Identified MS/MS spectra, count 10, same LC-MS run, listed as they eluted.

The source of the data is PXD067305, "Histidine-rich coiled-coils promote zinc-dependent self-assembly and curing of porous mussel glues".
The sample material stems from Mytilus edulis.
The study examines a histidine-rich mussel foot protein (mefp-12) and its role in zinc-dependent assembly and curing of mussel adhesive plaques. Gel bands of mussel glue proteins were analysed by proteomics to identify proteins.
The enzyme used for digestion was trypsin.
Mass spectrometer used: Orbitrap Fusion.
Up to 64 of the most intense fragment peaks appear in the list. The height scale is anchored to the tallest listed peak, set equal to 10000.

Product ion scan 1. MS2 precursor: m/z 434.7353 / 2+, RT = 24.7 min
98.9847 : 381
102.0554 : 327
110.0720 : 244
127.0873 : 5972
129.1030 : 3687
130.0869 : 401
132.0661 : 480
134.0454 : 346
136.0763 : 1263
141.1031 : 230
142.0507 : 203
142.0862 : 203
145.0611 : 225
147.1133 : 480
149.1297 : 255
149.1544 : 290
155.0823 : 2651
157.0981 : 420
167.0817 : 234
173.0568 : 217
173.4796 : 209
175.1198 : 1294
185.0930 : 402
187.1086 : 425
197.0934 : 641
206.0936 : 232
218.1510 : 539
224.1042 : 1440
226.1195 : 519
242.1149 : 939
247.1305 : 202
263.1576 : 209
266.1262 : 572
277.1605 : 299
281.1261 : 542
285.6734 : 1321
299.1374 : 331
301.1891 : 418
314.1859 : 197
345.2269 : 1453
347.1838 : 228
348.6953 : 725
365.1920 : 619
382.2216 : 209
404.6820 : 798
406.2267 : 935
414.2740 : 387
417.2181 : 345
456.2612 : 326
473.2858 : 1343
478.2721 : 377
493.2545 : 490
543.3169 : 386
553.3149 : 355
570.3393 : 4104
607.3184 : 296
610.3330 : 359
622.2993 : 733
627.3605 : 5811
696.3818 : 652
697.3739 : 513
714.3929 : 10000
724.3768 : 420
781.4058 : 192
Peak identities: 175.12 -> y1 +R, 345.23 -> y3 +GL, 473.29 -> y4 +Q, 570.34 -> y5 +P, 285.67 -> y5 2+, 627.36 -> y6 +G, 314.19 -> y6 2+, 714.39 -> y7 +S, 406.23 -> y8 2+ +P, 155.08 -> b2 +GP, 242.11 -> b3 +S, 299.14 -> b4 +G, 456.26 -> y4-NH3, 553.31 -> y5-NH3, 277.16 -> y5-NH3 2+, 610.33 -> y6-NH3, 696.38 -> y7-H2O, 348.70 -> y7-H2O 2+, 224.10 -> b3-H2O, 281.13 -> b4-H2O, 127.09 -> a2, 145.06 -> SG internal, 157.10 -> PS-CO internal, 167.08 -> PS-H2O internal, 185.09 -> PS internal, 226.12 -> PQ internal
Best candidate: GPSGPQGLR (99%)
Error: -0.3 ppm
Observed mass: 867.456 Da

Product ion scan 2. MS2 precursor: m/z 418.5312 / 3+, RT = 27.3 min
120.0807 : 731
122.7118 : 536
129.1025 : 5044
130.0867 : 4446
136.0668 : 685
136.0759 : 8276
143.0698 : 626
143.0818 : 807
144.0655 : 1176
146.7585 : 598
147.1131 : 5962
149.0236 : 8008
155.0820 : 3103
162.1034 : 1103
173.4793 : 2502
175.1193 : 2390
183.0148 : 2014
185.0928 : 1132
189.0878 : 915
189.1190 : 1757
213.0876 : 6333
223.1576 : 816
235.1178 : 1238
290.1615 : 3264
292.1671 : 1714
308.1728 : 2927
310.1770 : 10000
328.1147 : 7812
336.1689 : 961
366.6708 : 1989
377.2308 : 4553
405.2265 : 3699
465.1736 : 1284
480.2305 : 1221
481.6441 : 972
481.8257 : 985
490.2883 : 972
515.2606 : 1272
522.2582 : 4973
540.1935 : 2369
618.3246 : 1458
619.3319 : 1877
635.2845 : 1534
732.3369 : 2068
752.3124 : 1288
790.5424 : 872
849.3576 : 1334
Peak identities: 147.11 -> y1 +K, 310.18 -> y2 +Y, 522.26 -> y4 +PD, 752.31 -> y6 +DD, 849.36 -> y7 +P, 155.08 -> b2 +PG, 405.23 -> b4 +IH, 732.34 -> b7 +PDD, 366.67 -> b7 2+, 129.10 -> y1-H2O, 130.09 -> y1-NH3, 292.17 -> y2-H2O, 377.23 -> a4, 308.17 -> GIH internal, 328.11 -> PDD internal, 465.17 -> HPDD internal, 540.19 -> PDDPD internal, 136.08 -> imm. Y
Best candidate: PGIHPDDPDYK (99%)
Error: -0.5 ppm
Protein: MYH6_7 (MEDL_36678, A0A8S3SV11)
Observed mass: 1252.572 Da

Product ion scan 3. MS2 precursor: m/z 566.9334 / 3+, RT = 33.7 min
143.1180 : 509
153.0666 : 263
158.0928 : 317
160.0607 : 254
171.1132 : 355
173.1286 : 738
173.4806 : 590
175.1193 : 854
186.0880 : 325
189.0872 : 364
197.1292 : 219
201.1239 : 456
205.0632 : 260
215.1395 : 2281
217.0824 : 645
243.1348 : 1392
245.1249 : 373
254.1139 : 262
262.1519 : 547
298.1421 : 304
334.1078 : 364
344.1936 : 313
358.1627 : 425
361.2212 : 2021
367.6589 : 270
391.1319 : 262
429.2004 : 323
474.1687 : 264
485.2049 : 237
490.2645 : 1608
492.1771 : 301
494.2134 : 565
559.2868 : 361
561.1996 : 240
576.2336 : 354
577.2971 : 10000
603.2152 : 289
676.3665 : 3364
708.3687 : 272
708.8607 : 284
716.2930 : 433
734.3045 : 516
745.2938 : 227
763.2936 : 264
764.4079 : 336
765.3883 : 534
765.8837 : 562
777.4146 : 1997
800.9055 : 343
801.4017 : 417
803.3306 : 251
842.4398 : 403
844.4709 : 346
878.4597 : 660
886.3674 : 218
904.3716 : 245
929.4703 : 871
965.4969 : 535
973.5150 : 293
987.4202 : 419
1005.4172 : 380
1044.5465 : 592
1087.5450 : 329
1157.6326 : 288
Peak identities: 175.12 -> y1 +R, 262.15 -> y2 +S, 361.22 -> y3 +V, 490.26 -> y4 +E, 577.30 -> y5 +S, 676.37 -> y6 +V, 777.41 -> y7 +T, 878.46 -> y8 +T, 965.50 -> y9 +S, 243.13 -> b2 +LE, 358.16 -> b3 +D, 429.20 -> b4 +A, 576.23 -> b5 +M[Oxidation], 734.30 -> b7 +GT, 158.09 -> y1-NH3, 245.12 -> y2-NH3, 344.19 -> y3-NH3, 559.29 -> y5-H2O, 716.29 -> b7-H2O, 803.33 -> b8-H2O, 904.37 -> b9-H2O, 1005.42 -> b10-H2O, 215.14 -> a2, 173.13 -> TV-CO internal, 189.09 -> TS internal, 201.12 -> TV internal, 205.06 -> M[Oxidation]G internal, 217.08 -> SE internal, 334.11 -> DAM[Oxidation] internal, 391.13 -> DAM[Oxidation]G internal
Best candidate: LEDAM[Oxidation]GTSTTVSEVSR (99%)
Error: +0.3 ppm
Protein: Paramyosin (MEDL_24660, A0A8S3RM96)
Observed mass: 1697.778 Da

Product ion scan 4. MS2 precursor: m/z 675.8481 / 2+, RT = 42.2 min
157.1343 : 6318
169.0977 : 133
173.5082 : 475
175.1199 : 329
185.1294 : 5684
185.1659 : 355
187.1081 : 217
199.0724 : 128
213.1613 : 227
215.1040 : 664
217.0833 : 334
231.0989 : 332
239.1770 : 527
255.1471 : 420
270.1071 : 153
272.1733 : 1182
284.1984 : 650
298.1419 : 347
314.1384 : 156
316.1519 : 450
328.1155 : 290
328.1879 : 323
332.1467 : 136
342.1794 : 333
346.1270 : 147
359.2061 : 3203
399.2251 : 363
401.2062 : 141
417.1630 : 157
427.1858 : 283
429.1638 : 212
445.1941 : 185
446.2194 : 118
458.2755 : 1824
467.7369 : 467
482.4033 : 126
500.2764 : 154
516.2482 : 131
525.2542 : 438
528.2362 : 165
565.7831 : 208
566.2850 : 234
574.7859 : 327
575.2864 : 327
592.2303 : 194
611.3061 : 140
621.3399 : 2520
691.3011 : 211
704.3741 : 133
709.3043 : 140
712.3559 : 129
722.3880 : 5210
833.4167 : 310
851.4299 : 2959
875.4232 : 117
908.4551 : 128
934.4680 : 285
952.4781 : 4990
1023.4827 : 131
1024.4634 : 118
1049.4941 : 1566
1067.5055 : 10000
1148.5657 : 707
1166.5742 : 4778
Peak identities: 175.12 -> y1 +R, 272.17 -> y2 +P, 359.21 -> y3 +S, 458.28 -> y4 +V, 621.34 -> y5 +Y, 722.39 -> y6 +T, 851.43 -> y7 +E, 952.48 -> y8 +T, 1067.51 -> y9 +D, 1166.57 -> y10 +V, 185.13 -> b2 +AL, 284.20 -> b3 +V, 399.23 -> b4 +D, 500.28 -> b5 +T, 255.15 -> y2-NH3, 342.18 -> y3-NH3, 704.37 -> y6-H2O, 833.42 -> y7-H2O, 934.47 -> y8-H2O, 467.74 -> y8-H2O 2+, 1049.49 -> y9-H2O, 525.25 -> y9-H2O 2+, 1148.57 -> y10-H2O, 574.79 -> y10-H2O 2+, 611.31 -> b6-H2O, 712.36 -> b7-H2O, 875.42 -> b8-H2O, 157.13 -> a2, 169.10 -> VS-H2O internal, 185.17 -> LV-CO internal, 187.11 -> VS internal, 199.07 -> DT-H2O internal, 213.16 -> LV internal, 215.10 -> VD internal, 217.08 -> DT internal, 231.10 -> TE internal, 298.14 -> VDT-H2O internal, 314.14 -> TET-H2O internal, 316.15 -> VDT internal, 328.12 -> DTE-H2O internal, 328.19 -> LVD internal, 332.15 -> TET internal, 346.13 -> DTE internal, 445.19 -> VDTE internal, 575.29 -> y10-H2O 2+ isotope
Best candidate: ALVDTETYVSPR (99%)
Error: -0.8 ppm
Protein: Uncharacterized protein (MEDL_26030, A0A8S3RU20)
Observed mass: 1349.682 Da

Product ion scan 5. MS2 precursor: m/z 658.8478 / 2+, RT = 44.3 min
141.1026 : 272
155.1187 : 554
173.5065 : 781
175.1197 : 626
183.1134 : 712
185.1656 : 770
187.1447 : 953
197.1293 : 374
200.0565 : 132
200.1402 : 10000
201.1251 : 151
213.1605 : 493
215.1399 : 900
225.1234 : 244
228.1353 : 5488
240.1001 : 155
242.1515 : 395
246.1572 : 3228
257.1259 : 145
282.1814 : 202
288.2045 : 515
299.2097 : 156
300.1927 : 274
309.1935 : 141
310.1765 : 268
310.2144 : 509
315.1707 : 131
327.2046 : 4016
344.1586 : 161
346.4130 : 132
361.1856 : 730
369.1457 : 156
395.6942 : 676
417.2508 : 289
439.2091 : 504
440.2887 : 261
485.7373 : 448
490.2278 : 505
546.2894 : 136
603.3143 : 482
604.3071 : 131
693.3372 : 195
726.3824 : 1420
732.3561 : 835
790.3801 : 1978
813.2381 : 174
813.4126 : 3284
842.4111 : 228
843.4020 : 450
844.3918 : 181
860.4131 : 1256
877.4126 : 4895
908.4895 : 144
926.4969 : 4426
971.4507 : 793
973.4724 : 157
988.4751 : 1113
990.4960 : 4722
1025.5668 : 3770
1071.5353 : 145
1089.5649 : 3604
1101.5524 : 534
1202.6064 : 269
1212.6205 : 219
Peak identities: 175.12 -> y1 +R, 288.20 -> y2 +L, 417.25 -> y3 +E, 546.29 -> y4 +E, 790.38 -> y6 +PM[Oxidation], 395.69 -> y6 2+, 877.41 -> y7 +S, 439.21 -> y7 2+, 990.50 -> y8 +I, 1089.56 -> y9 +V, 228.14 -> b2 +NI, 327.20 -> b3 +V, 440.29 -> b4 +I, 726.38 -> y6-CH4SO, 813.41 -> y7-CH4SO, 926.50 -> y8-CH4SO, 973.47 -> y8-NH3, 1025.57 -> y9-CH4SO, 309.19 -> b3-H2O, 310.18 -> b3-NH3, 200.14 -> a2, 299.21 -> a3, 183.11 -> IS-H2O internal, 185.17 -> IV-CO internal, 201.13 -> IS internal, 213.16 -> IV internal, 282.18 -> VIS-H2O internal, 300.19 -> VIS internal
Best candidate: NIVISPM[Oxidation]EELR (99%)
Error: +0.3 ppm
Protein: Uncharacterized protein (MEDL_7520, A0A8S3QCA1)
Observed mass: 1315.681 Da
Likely co-fragmented peptide: ITIQQELEDAR, 2+, precursor 658.35. Ions: 215.14 -> b2, 246.16 -> y2, 361.19 -> y3, 490.23 -> y4, 603.31 -> y5, 732.36 -> y6, 860.41 -> y7, 988.48 -> y8, 1101.55 -> y9, 1202.61 -> y10

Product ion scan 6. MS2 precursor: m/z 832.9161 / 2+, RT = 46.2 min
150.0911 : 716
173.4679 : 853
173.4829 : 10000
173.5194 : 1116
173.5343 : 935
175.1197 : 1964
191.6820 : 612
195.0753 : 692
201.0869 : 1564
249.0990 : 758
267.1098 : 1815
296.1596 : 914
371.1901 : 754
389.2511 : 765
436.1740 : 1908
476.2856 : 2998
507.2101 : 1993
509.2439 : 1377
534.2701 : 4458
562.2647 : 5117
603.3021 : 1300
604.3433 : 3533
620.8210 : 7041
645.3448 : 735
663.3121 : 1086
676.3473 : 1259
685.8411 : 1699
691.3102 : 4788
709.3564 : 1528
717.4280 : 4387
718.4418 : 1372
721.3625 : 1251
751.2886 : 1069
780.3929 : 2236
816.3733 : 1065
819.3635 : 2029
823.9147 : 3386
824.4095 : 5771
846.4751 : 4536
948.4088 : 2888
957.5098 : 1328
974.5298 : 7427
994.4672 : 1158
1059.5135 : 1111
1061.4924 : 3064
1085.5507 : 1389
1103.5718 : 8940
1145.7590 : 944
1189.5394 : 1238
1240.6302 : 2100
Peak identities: 175.12 -> y1 +R, 389.25 -> y3 +LT, 476.29 -> y4 +S, 604.34 -> y5 +Q, 717.43 -> y6 +I, 846.48 -> y7 +E, 974.53 -> y8 +Q, 1103.57 -> y9 +E, 1240.63 -> y10 +H, 620.82 -> y10 2+, 296.16 -> b3 +[Gln->pyro-Glu]-QIA, 562.26 -> b5 +EH, 691.31 -> b6 +E, 819.36 -> b7 +Q, 948.41 -> b8 +E, 1061.49 -> b9 +I, 957.51 -> y8-NH3, 1085.55 -> y9-H2O, 534.27 -> a5, 663.31 -> a6, 823.91 -> parent-H2O 2+, 824.41 -> parent-NH3 2+, 201.09 -> AE internal, 249.10 -> EH-H2O internal, 267.11 -> EH internal
Best candidate: [Gln->pyro-Glu]-QIAEHEQEIQSLTR (99%)
Error: +0.7 ppm
Protein: Tropomyosin (Q25457)
Observed mass: 1663.818 Da

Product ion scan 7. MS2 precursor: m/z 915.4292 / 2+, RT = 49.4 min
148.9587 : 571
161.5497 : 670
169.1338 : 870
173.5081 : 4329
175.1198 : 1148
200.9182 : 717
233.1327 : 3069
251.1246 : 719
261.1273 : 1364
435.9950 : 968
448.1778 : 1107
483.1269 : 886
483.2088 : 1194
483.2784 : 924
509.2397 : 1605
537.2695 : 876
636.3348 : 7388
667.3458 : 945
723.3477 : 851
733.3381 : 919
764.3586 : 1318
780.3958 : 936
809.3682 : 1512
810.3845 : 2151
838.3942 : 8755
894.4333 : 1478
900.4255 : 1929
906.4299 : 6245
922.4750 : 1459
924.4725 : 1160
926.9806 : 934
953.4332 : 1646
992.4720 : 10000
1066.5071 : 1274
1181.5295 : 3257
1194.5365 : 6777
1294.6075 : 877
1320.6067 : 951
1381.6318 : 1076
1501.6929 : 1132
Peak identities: 175.12 -> y1 +R, 537.27 -> y5, 636.33 -> y6 +V, 838.39 -> y8 +SD, 953.43 -> y9 +D, 1066.51 -> y10 +L, 1181.53 -> y11 +D, 764.36 -> b6, 992.47 -> b8 +LD, 1194.54 -> b10 +SD, 1320.61 -> y12-NH3, 906.43 -> parent-H2O 2+
Best candidate: [Acetyl]-SSLYRDLDSDVSSSTR (90%)
Error: -0.0 ppm
Protein: Paramyosin (MEDL_24660, A0A8S3RM96)
Observed mass: 1828.844 Da

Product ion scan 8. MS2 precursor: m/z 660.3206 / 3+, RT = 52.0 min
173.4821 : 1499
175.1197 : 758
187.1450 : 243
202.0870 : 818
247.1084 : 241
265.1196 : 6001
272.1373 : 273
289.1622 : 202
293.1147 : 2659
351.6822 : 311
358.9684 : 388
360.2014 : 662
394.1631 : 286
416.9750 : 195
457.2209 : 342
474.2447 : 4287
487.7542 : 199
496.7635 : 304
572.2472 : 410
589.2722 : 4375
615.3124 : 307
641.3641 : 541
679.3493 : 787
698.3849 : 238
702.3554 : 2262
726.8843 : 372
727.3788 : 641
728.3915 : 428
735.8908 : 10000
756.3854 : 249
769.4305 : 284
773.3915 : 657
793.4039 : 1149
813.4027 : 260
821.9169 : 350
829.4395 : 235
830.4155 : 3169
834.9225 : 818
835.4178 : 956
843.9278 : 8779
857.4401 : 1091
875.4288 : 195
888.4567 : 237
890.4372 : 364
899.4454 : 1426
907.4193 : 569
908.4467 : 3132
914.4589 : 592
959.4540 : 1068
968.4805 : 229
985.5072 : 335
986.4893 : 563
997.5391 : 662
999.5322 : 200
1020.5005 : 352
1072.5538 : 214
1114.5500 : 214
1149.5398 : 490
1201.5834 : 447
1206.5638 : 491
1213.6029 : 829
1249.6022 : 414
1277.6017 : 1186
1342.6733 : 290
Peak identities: 175.12 -> y1 +R, 289.16 -> y2 +N, 360.20 -> y3 +A, 474.24 -> y4 +N, 589.27 -> y5 +D, 702.36 -> y6 +L, 351.68 -> y6 2+, 773.39 -> y7 +A, 830.42 -> y8 +G, 959.45 -> y9 +E, 1072.55 -> y10 +L, 1201.58 -> y11 +E, 679.35 -> y12 2+ +R, 735.89 -> y13 2+ +I, 793.40 -> y14 2+ +D, 843.93 -> y15 2+ +T, 908.45 -> y16 2+ +E, 293.11 -> b2 +YE, 394.16 -> b3 +T, 907.42 -> b7, 1020.50 -> b8 +L, 1149.54 -> b9 +E, 1206.56 -> b10 +G, 1277.60 -> b11 +A, 272.14 -> y2-NH3, 457.22 -> y4-NH3, 572.25 -> y5-NH3, 726.88 -> y13-H2O 2+, 727.38 -> y13-NH3 2+, 834.92 -> y15-H2O 2+, 835.42 -> y15-NH3 2+, 899.45 -> y16-H2O 2+, 265.12 -> a2
Best candidate: YETDIRELEGALDNANR (99%)
Error: +0.4 ppm
Protein: Paramyosin (MEDL_24660, A0A8S3RM96)
Observed mass: 1977.940 Da

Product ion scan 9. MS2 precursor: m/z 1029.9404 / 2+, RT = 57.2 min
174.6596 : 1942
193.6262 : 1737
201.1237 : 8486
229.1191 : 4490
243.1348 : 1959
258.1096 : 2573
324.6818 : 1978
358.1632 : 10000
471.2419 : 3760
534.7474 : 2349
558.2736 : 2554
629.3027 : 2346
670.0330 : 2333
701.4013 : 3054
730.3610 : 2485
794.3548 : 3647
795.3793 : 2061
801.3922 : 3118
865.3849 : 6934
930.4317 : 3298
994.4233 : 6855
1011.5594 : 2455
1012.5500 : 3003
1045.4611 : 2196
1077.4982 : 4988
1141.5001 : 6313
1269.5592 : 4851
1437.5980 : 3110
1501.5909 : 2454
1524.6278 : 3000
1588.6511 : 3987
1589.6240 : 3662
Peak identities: 794.35 -> y6, 865.38 -> y7 +A, 994.42 -> y8 +E, 1141.50 -> y9 +F, 1269.56 -> y10 +Q, 1501.59 -> y12 +C[Carboxymethyl]A, 1588.65 -> y13 +S, 229.12 -> b2 +DL, 358.16 -> b3 +E, 471.24 -> b4 +L, 558.27 -> b5 +S, 629.30 -> y5-CH4SO, 801.39 -> y7-CH4SO, 930.43 -> y8-CH4SO, 1077.50 -> y9-CH4SO, 201.12 -> a2, 243.13 -> LE internal, 258.11 -> EQ internal
Best candidate: DLELSC[Carboxymethyl]AQFEATEQNM[Oxidation]R (99%)
Error: -0.4 ppm
Protein: Paramyosin (MEDL_24660, A0A8S3RM96)
Observed mass: 2057.866 Da

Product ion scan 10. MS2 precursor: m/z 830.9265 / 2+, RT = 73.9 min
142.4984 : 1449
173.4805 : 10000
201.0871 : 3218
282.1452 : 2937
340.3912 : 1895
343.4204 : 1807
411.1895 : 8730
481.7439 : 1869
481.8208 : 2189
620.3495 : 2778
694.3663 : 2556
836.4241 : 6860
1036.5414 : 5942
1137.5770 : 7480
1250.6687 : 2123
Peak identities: 620.35 -> y5, 836.42 -> y7 +TD, 1036.54 -> y9 +SI, 1137.58 -> y10 +T, 1250.67 -> y11 +L, 282.15 -> b3 +[Gln->pyro-Glu]-QVA, 411.19 -> b4 +E, 201.09 -> AE internal
Best candidate: [Gln->pyro-Glu]-QVAELTSITDQLTMK (90%)
Error: -0.3 ppm
Protein: Paramyosin (MEDL_24660, A0A8S3RM96)
Observed mass: 1659.838 Da